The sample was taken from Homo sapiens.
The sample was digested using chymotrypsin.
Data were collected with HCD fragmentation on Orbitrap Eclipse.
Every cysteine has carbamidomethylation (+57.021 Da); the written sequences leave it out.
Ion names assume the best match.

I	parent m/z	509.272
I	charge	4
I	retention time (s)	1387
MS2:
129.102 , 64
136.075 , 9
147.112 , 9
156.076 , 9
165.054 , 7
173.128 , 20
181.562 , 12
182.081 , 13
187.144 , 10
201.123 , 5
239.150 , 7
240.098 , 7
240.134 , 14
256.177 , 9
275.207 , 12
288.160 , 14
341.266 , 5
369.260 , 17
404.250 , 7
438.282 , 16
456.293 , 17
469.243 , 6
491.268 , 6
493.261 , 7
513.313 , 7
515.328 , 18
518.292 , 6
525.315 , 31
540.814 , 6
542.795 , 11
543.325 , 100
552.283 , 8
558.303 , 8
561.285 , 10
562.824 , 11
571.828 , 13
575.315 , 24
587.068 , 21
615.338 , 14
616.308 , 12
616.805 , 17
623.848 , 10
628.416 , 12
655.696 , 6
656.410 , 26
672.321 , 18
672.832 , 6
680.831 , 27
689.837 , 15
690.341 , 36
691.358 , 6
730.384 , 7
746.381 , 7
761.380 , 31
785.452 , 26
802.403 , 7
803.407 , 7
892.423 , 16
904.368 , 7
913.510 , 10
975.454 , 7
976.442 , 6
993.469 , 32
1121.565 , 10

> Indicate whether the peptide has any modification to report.
No.

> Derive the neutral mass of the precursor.
Neutral mass: 2033.059 Da; formula: (m/z − 1.00728) × 4.

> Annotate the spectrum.
| m/z | ion |
|---|---|
| 129.102 | y1-H2O |
| 147.112 | y1 |
| 173.128 | int IS-CO |
| 201.123 | int IS |
| 239.150 | b2-NH3 |
| 256.177 | b2 |
| 275.207 | y2 |
| 288.160 | y5²⁺ |
| 341.266 | a3 |
| 369.260 | b3 |
| 404.250 | y3 |
| 438.282 | b4-H2O |
| 456.293 | b4 |
| 515.328 | a5 |
| 518.292 | y4 |
| 525.315 | b5-H2O |
| 543.325 | b5 |
| 552.283 | y10-H2O²⁺ |
| 561.285 | y10²⁺ |
| 562.824 | b10-H2O²⁺ |
| 571.828 | b10²⁺ |
| 575.315 | y5 |
| 616.308 | y11-H2O²⁺ |
| 616.805 | y11-NH3²⁺ |
| 628.416 | a6 |
| 656.410 | b6 |
| 680.831 | y12-H2O²⁺ |
| 689.837 | y12²⁺ |
| 690.341 | y6 |
| 730.384 | b13²⁺ |
| 746.381 | y13²⁺ |
| 761.380 | y7 |
| 785.452 | b7 |
| 892.423 | y8 |
| 913.510 | b8 |
| 975.454 | y9-H2O |
| 976.442 | y9-NH3 |
| 993.469 | y9 |
| 1121.565 | y10 |

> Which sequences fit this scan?
RVISSIEQKTMADGNEKK
Posterior probability: 0.99
Other contenders: none found

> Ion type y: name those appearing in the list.
y1, y2, y3, y4, y5, y6, y7, y8, y9, y10, y12 and y13.